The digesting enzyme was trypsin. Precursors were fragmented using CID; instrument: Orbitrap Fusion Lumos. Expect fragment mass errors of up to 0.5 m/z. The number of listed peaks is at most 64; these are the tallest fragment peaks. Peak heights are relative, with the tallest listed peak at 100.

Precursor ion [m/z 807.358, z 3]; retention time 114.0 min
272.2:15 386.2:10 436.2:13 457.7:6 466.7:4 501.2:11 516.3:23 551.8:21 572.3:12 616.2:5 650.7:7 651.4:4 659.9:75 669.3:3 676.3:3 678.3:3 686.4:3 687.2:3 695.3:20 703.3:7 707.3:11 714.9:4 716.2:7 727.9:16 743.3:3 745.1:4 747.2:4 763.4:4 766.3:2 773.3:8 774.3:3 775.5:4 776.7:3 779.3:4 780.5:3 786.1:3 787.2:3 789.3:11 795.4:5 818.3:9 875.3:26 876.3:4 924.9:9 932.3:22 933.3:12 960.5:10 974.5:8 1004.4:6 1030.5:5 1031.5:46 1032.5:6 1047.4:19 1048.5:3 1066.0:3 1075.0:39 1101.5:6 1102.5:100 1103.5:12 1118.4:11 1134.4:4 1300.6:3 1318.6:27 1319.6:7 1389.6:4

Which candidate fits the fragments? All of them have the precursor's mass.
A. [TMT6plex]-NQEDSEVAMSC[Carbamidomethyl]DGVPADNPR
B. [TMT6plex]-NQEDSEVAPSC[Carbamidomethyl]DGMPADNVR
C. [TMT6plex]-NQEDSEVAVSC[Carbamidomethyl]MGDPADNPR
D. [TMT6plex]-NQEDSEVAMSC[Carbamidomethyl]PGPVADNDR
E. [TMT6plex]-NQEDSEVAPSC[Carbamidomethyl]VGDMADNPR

E, i.e. [TMT6plex]-NQEDSEVAPSC[Carbamidomethyl]VGDMADNPR. Matching b and y ions: 15 for A, 11 for B, 15 for C, 11 for D and 18 for E.

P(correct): 99%
Fragment matches: 272.2 y2, 386.2 y3, 501.2 y4, 572.3 y5, 703.3 y6, 818.3 y7, 875.3 y8, 974.5 y9, 1134.4 y10, 1318.6 y12, 659.9 y12++, 1389.6 y13, 695.3 y13++, 745.1 y14++, 716.2 b4, 932.3 b6, 1031.5 b7, 516.3 b7++, 1102.5 b8, 551.8 b8++, 773.3 b12++, 924.9 b15++, 960.5 b16++, 1075.0 b18++, 1300.6 y12-H2O, 714.9 b11-H2O++, 1066.0 b18-H2O++, 876.3 y8 isotope, 933.3 b6 isotope, 1032.5 b7 isotope, 1103.5 b8 isotope, 1319.6 y12 isotope